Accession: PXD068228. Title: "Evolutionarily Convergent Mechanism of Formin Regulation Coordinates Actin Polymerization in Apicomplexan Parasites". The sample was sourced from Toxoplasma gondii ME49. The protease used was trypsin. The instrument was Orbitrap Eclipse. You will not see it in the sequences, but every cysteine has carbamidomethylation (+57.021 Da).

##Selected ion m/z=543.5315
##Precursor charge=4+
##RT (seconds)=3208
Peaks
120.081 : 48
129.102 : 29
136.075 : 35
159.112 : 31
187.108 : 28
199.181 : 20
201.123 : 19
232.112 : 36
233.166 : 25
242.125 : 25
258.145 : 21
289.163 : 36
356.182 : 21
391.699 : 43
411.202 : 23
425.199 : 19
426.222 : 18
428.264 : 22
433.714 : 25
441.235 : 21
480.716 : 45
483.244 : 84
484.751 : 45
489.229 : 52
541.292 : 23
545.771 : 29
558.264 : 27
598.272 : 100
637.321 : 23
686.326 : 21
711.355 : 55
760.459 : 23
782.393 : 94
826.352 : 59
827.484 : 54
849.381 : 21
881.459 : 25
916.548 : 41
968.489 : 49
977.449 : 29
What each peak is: y3 at 289.163; y4 at 426.222; y5 at 483.244; y5²⁺ at 242.125; y6 at 598.272; y7 at 711.355; y7²⁺ at 356.182; y8 at 782.393; y8²⁺ at 391.699; y9 at 881.459; y9²⁺ at 441.235; y10 at 968.489; y10²⁺ at 484.751; y11²⁺ at 541.292; b4 at 558.264; b5 at 686.326; b6²⁺ at 425.199; b7 at 977.449; b7²⁺ at 489.229; b8²⁺ at 545.771; b7-NH3²⁺ at 480.716; b10-NH3²⁺ at 637.321; internal-SV-CO at 159.112; internal-SV at 187.108; internal-LS at 201.123; internal-SVA at 258.145; imm Y at 136.075
Best hit: KYEHQYQILSVALDGHGGR (99%)
Modifications: none
Chemical formula: C96H147N29O29
Theoretical neutral mass: 2170.0919 Da
Explained intensity: 70%
Backbone bonds with an ion: 13 of 18
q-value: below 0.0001
Protein match: U5 snRNP-specific protein (TGME49_310860, A0A125YQE6)
Location: 186-204
Organism: Toxoplasma gondii